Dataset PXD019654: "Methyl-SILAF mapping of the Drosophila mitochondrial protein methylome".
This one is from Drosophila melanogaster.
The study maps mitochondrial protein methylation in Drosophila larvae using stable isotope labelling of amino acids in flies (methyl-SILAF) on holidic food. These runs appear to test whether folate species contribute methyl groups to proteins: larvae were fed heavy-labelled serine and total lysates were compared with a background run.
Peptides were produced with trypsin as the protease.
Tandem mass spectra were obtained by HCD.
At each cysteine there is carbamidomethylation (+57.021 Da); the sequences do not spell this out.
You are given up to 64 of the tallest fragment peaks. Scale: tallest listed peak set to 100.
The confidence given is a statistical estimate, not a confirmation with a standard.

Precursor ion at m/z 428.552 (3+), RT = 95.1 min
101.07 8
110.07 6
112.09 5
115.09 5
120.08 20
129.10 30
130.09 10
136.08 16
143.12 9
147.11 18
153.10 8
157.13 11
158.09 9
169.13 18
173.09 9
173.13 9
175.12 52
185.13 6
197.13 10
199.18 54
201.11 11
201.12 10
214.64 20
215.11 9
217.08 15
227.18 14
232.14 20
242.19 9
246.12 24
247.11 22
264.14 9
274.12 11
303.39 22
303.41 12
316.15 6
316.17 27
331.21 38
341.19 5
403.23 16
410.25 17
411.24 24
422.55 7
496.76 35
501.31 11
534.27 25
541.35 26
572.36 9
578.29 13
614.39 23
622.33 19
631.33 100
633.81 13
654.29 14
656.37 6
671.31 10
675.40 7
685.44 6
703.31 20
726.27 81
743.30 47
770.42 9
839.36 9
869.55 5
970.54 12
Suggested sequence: no reliable match